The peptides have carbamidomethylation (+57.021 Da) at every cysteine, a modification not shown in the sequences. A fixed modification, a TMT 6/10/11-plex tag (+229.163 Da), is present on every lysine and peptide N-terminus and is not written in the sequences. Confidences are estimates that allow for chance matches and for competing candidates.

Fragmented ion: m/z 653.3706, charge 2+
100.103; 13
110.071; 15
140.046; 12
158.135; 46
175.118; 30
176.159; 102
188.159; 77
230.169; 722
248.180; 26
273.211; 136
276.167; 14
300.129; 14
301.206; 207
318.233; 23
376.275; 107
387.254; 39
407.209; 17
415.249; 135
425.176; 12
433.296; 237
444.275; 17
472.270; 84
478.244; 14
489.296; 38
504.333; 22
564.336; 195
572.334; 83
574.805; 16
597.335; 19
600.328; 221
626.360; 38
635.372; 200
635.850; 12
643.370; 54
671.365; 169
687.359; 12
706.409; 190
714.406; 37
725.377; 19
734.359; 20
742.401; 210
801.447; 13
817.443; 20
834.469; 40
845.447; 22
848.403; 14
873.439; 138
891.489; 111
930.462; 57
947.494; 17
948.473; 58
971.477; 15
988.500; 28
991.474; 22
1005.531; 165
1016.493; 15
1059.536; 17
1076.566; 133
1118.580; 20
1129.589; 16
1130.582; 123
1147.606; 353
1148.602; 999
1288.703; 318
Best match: ANGQAAMGK, probability 99%
Modified residues: only the fixed ones
Elemental formula: C49[13C]8H98N14[15N]2O16S
Mass error: -0.8 ppm
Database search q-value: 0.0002
Precursor neutral mass: 1304.727 Da
Annotation:
230.169: cleaved tag
273.211: a1
300.129: internal-NGQ
301.206: b1
376.275: y1
387.254: a2
415.249: b2
433.296: y2
444.275: a3
472.270: b3
564.336: y3
572.334: a4
600.328: b4
635.372: y4
643.370: a5
671.365: b5
706.409: y5
714.406: a6
725.377: b6-NH3
742.401: b6
817.443: y6-NH3
834.469: y6
845.447: a7
873.439: b7
891.489: y7
930.462: b8
988.500: y8-NH3
1005.531: y8

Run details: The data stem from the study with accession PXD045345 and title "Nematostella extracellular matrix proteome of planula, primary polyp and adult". The sample under study is from Nematostella vectensis. The proteins were cleaved with trypsin. Instrument for these spectra: Q Exactive.